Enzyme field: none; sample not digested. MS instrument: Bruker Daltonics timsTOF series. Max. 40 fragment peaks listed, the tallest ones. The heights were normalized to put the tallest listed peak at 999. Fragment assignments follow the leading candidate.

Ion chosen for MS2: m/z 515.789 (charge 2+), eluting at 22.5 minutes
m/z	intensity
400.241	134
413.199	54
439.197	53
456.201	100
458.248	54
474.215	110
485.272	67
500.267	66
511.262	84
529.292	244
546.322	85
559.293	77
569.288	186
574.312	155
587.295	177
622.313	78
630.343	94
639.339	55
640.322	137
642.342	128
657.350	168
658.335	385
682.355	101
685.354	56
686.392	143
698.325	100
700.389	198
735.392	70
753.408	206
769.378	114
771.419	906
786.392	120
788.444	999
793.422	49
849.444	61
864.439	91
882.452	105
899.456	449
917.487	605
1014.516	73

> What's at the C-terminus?
Residue: leucine or isoleucine (L/I).

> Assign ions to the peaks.
  474.215 internal EEKS
  500.267 b4
  569.288 b5-H2O
  587.295 b5
  700.389 b6
  753.408 b7-H2O
  771.419 b7
  788.444 y7
  882.452 b8-NH3
  917.487 y8

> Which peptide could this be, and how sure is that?
IEEKSLAQL
ID confidence: very strong

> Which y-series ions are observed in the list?
y7 and y8.

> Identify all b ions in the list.
b4, b5, b6 and b7.

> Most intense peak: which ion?
The signal at m/z 788.444 corresponds to y7, namely the last 7 residues (EKSLAQL), charge 1+.